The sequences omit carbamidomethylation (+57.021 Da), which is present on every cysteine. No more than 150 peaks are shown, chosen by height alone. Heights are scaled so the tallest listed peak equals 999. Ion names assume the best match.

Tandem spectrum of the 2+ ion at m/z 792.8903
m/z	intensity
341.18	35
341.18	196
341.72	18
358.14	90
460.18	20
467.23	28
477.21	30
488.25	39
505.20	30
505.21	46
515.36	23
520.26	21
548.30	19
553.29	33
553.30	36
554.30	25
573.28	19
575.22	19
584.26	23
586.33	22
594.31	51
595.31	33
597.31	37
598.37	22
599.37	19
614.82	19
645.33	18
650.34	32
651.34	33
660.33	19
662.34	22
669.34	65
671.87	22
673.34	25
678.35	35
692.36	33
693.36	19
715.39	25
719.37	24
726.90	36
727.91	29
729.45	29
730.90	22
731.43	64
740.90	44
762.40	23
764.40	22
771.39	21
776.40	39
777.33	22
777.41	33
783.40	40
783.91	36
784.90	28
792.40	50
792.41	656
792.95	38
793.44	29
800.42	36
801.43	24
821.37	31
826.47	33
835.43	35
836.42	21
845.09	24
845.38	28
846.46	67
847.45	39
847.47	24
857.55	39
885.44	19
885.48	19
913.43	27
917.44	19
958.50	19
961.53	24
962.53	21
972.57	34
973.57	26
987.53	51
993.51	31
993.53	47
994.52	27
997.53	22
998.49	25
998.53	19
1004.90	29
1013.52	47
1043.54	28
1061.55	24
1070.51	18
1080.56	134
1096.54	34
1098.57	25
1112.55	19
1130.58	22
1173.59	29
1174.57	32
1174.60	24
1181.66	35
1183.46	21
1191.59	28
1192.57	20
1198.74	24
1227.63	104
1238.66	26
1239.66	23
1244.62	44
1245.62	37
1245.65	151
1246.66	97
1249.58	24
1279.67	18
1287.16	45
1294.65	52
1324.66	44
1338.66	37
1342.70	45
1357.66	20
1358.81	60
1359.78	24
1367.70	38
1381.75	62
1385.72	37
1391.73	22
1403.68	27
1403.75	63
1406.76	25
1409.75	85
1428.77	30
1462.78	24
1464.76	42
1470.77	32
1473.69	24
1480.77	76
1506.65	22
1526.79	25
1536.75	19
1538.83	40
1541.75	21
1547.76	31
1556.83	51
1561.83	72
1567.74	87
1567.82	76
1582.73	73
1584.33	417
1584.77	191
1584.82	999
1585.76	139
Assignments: [(358.14, "b3"), (477.21, "a4"), (505.21, "b4"), (515.36, "y5"), (669.34, "y12-H2O 2+"), (678.35, "y12 2+"), (731.43, "y7"), (846.46, "y8"), (847.47, "y8 13C"), (993.53, "y9"), (1080.56, "y10"), (1227.63, "y11"), (1338.66, "y12-NH3")]
Suggested sequence: NDQFSFDESAALIK
Confidence in the match: highly likely
Modifications: none
Elemental formula: C70H105N17O25
Monoisotopic mass: 1583.7468 Da
Error: +12.2 ppm
Share of listed intensity explained: 10%
Cleavages seen: 7 of 13
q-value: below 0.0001
Protein: Glutamate--tRNA ligase (gltX, A0A3M7TM37)
Protein positions: 280-293
Observed mass: 1583.766 Da

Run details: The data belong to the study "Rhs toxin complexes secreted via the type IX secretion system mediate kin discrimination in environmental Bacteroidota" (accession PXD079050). Species of origin: Chryseobacterium nematophagum. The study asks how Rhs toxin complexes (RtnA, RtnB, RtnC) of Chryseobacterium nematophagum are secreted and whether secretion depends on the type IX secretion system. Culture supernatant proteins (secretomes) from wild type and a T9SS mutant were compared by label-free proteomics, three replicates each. Conditions of this sample: material: culture supernatant (secreted proteins); time: overnight culture; extract: TCA precipitation. Digestion protease: trypsin. The instrument was timsTOF HT.